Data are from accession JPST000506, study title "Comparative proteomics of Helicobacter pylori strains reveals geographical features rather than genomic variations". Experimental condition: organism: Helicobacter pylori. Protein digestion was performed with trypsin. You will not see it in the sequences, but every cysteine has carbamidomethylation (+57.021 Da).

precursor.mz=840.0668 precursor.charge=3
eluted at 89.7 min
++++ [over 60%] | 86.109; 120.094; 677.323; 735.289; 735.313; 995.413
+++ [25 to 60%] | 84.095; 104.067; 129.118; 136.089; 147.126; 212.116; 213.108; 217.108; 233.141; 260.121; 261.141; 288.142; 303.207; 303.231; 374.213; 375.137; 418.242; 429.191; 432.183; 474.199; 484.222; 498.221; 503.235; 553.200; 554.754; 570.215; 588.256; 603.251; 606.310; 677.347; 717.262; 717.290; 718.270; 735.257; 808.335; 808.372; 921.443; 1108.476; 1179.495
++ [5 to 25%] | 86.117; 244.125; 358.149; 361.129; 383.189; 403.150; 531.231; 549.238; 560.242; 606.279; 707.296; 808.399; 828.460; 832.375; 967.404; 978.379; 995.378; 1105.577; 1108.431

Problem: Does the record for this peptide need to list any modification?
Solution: None to report.

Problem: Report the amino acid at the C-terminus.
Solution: Residue: lysine (K).

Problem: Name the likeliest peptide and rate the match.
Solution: FPDSSSNPYLAFSAILMAGMDGVK, confident, 98%

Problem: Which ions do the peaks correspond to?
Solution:
y3: 303.207
y4: 418.242
y6: 606.279
y7: 677.323
y8: 808.372
y9: 921.443
y11: 1105.577
b7: 735.289
b8: 832.375
b9: 995.413
b10: 1108.476
b11: 1179.495
b4-H2O: 429.191
b6-H2O: 603.251
b7-H2O: 717.290
b7-NH3: 718.270
b9-NH3: 978.379
a7: 707.296
a9: 967.404
int. AGMD: 375.137

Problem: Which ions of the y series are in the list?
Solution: y3, y4, y6, y7, y8, y9 and y11.

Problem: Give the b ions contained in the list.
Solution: b7, b8, b9, b10 and b11.